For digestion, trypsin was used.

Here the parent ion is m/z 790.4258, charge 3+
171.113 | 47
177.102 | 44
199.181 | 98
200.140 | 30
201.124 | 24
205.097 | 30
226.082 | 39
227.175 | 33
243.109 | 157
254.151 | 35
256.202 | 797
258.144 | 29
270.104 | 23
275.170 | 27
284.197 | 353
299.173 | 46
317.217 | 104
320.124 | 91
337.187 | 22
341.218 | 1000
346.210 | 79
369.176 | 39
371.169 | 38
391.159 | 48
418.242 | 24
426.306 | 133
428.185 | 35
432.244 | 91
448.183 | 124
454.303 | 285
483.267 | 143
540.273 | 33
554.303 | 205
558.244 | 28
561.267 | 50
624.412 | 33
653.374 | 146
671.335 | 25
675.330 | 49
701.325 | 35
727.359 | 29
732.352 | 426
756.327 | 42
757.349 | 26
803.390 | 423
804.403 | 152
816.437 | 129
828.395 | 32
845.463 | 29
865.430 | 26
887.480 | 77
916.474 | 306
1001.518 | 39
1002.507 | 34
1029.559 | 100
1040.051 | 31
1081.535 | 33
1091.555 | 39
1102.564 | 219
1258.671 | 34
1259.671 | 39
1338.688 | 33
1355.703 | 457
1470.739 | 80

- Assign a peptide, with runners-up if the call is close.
  [Carbamidomethyl]-ILGILGAGFDPGVTNAYVAHAQK [fairly confident]

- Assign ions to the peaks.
  275.170 [y2]; 346.210 [y3]; 483.267 [y4]; 554.303 [y5]; 653.374 [y6]; 816.437 [y7]; 887.480 [y8]; 1001.518 [y9]; 1102.564 [y10]; 1258.671 [y12]; 1355.703 [y13]; 1470.739 [y14]; 171.113 [b1]; 284.197 [b2]; 341.218 [b3]; 454.303 [b4]; 624.412 [b6]; 258.144 [y2-NH3]; 1338.688 [y13-NH3]; 727.359 [y14-NH3++]; 1091.555 [y22-NH3++]; 256.202 [a2]; 426.306 [a4]; 177.102 [internal GF-CO]; 199.181 [internal IL-CO]; 201.124 [internal VT]; 205.097 [internal GF]; 227.175 [internal IL]; 254.151 [internal PGV]; 270.104 [internal DPG]; 299.173 [internal LGAG]; 320.124 [internal GFD]; 369.176 [internal DPGV]; 391.159 [internal AGFD]; 540.273 [internal PGVTNA]; 1002.507 [y9 isotope]; 1259.671 [y12 isotope]